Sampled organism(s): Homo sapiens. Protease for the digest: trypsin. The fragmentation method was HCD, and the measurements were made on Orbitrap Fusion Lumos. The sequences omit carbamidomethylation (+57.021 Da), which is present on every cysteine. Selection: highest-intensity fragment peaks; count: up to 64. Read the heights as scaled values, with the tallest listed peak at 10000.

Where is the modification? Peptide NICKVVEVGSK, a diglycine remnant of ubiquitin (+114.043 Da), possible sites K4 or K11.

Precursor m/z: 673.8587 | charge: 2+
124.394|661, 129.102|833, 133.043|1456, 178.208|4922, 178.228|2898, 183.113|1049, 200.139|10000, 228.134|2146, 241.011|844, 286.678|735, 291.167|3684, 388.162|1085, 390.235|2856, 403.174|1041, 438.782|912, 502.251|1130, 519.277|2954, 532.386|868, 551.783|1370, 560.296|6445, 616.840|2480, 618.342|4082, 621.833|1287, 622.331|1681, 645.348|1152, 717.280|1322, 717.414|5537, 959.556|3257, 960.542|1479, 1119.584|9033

y3 at 291.167, y6 at 618.342 and y7 at 717.414 can be explained by K4 but not by K11. The location is K4: NICK(gg)VVEVGSK.

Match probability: 99%
Peak labels: y1-H2O (129.102); imm C(cam) (133.043); a2 (200.139); b2 (228.134); y3 (291.167); b3 (388.162); y4 (390.235); int(CK(gg)) (403.174); y5-NH3 (502.251); y5 (519.277); y9-NH3^2+ (551.783); y9^2+ (560.296); y10^2+ (616.840); y6 (618.342); y7 (717.414); y8 (959.556); y9 (1119.584)